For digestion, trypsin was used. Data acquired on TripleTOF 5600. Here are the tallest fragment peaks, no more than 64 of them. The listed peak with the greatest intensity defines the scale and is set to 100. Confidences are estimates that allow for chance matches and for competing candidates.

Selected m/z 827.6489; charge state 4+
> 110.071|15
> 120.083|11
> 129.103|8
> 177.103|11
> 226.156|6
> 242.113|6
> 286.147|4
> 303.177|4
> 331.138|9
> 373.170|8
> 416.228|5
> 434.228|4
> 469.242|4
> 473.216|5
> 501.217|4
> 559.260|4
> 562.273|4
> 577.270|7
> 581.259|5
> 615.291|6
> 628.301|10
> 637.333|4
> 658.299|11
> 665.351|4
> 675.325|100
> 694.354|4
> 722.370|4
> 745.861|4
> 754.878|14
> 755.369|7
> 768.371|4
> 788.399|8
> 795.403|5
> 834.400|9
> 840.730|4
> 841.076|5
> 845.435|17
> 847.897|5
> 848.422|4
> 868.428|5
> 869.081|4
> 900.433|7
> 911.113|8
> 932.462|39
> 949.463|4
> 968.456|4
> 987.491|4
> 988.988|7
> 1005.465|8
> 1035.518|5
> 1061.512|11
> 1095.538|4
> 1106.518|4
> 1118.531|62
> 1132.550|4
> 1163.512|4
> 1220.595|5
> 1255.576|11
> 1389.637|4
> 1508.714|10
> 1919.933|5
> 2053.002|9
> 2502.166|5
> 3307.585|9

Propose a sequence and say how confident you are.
{"GFSGLDGAKGDTGPAGPKGEPGVHGESGIPGAM(ox)GAR": "95%", "GFSGLDGAKGDTGPAGPKGEPGVHGESGIP(ox)GAMGAR": "5%"}
Localization is not certain.

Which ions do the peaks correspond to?
m/z 303.177: y3
m/z 675.325: y7
m/z 788.399: y8
m/z 845.435: y9
m/z 932.462: y10
m/z 1061.512: y11
m/z 1118.531: y12
m/z 1255.576: y13
m/z 628.301: y13++
m/z 1508.714: y16
m/z 754.878: y16++
m/z 847.897: y18++
m/z 1919.933: y20
m/z 988.988: y21++
m/z 768.371: y25+++
m/z 868.428: y28+++
m/z 911.113: y30+++
m/z 949.463: y31+++
m/z 577.270: b6
m/z 1005.465: b11
m/z 1106.518: b12
m/z 1163.512: b13
m/z 900.433: b20++
m/z 2053.002: b23
m/z 1095.538: b24++
m/z 840.730: b28+++
m/z 286.147: y3-NH3
m/z 658.299: y7-NH3
m/z 745.861: y16-H2O++
m/z 331.138: b4-H2O
m/z 559.260: b6-H2O
m/z 968.456: b22-H2O++
m/z 2502.166: b28-H2O
m/z 177.103: a2
m/z 3307.585: p
m/z 226.156: internal PK
m/z 373.170: internal SGLD
m/z 501.217: internal PGAM(ox)GA
m/z 110.071: Imm-H
m/z 120.083: Imm-F

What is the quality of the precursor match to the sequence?
Computed m/z 827.6495, giving -0.7 ppm error.

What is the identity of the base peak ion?
Peak m/z 675.325 -> y7: the last 7 residues (PGAMGAR), charge 1+.